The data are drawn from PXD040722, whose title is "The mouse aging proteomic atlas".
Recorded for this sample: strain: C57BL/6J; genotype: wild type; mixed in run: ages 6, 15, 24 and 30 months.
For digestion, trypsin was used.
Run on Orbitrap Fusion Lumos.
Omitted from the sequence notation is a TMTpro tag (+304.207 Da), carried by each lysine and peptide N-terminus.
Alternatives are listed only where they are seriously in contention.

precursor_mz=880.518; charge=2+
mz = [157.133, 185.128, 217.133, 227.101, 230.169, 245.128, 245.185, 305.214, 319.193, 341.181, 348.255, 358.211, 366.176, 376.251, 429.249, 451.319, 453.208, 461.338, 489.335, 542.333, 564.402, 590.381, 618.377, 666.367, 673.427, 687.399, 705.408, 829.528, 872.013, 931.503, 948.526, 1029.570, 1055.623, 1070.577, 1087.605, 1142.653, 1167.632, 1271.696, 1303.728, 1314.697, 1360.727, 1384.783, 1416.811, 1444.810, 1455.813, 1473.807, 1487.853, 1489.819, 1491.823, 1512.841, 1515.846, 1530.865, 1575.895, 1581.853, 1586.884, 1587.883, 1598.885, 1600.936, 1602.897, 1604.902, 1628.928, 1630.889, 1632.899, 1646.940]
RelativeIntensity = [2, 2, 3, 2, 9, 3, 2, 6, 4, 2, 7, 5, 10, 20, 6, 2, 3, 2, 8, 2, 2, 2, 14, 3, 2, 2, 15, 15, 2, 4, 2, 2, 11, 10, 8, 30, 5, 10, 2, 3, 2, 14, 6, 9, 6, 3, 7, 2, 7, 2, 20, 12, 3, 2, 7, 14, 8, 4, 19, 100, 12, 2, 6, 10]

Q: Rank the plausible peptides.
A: ALESPERPFLAIL
Probability correct: 0.99
Alternatives: none

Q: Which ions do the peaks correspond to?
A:
* 157.133 = internal-LA-CO
* 185.128 = internal-LA
* 217.133 = internal-PF-CO
* 227.101 = internal-PE
* 245.128 = internal-PF
* 245.185 = y2
* 305.214 = tag ion
* 348.255 = a1
* 358.211 = internal-PFL
* 376.251 = b1
* 429.249 = internal-PFLA
* 461.338 = a2
* 489.335 = b2
* 542.333 = internal-PFLAI
* 590.381 = a3
* 618.377 = b3
* 666.367 = b9 2+
* 673.427 = y6
* 687.399 = b4-H2O
* 705.408 = b4
* 829.528 = y7
* 931.503 = b6
* 1055.623 = y9
* 1070.577 = b7-NH3
* 1087.605 = b7
* 1142.653 = y10
* 1167.632 = b8-NH3
* 1271.696 = y11
* 1314.697 = b9-NH3
* 1384.783 = y12
* 1416.811 = a10
* 1444.810 = b10
* 1487.853 = a11
* 1515.846 = b11
* 1600.936 = a12
* 1628.928 = b12

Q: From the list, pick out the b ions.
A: b1, b2, b3, b4, b6, b7, b9, b10, b11 and b12.

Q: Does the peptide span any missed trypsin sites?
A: Zero.